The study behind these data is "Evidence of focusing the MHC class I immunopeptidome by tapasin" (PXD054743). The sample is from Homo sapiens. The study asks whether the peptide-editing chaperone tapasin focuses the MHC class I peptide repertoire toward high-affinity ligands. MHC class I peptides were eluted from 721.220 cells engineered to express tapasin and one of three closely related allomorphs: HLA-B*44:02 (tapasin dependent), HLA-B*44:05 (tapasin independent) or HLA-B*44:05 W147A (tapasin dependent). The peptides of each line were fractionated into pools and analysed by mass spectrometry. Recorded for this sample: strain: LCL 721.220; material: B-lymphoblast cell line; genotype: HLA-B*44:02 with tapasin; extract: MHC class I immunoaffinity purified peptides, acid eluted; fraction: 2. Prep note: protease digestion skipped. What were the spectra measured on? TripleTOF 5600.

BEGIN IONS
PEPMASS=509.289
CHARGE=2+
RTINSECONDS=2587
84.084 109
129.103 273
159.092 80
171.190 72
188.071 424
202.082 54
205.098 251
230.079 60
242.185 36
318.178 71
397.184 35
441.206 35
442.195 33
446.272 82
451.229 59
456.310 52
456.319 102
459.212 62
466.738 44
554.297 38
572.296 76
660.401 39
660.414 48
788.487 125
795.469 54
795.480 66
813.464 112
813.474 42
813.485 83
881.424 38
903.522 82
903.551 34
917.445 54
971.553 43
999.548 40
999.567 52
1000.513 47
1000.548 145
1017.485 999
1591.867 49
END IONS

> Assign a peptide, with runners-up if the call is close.
NDKTIKLW
Match confidence: 0.99

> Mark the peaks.
159.092 is Imm-W | 202.082 is a2 | 205.098 is y1 | 230.079 is b2 | 318.178 is y2 | 441.206 is b4-18 | 442.195 is b4-17 | 446.272 is y3 | 459.212 is b4 | 554.297 is b5-18 | 572.296 is b5 | 660.414 is y5 | 788.487 is y6 | 795.469 is b7-18 | 813.485 is b7 | 903.522 is y7

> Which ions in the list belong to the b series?
b2, b4, b5 and b7.

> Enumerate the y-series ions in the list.
y1, y2, y3, y5, y6 and y7.